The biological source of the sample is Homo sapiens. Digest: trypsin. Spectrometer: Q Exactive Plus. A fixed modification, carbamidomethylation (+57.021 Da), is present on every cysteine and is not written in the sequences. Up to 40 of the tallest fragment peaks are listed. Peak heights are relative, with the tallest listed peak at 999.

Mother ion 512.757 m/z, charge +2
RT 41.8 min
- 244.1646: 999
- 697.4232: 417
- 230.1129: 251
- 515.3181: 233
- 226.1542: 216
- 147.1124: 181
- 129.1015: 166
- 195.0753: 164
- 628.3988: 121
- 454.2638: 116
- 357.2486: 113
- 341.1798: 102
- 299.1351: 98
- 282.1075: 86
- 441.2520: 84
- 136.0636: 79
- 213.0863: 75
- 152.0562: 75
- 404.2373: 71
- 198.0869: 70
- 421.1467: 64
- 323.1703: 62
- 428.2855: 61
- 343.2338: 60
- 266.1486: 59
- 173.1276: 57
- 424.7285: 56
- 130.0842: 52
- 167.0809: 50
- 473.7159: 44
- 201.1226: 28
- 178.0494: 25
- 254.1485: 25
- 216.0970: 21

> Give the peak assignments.
147.1124,y1
244.1646,y2
357.2486,y3
428.2855,y4
515.3181,y5
628.3988,y6
230.1129,b2
129.1015,y1-H2O
130.0842,y1-NH3
226.1542,y2-H2O
697.4232,y7-H3PO4
213.0863,b2-NH3
299.1351,b3-H3PO4
173.1276,LS-CO internal
201.1226,LS internal

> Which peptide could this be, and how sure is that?
TQS[+79.9663]LSALPK
Confidence in the match: 99%

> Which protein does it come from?
Protein capicua homolog (CIC, Q96RK0), residues 1080 to 1088.

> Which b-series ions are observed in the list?
b2.

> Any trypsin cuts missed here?
No site was missed.

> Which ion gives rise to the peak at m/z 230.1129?
The signal at m/z 230.1129 is annotated b2: the first 2 residues (TQ), charge 1+.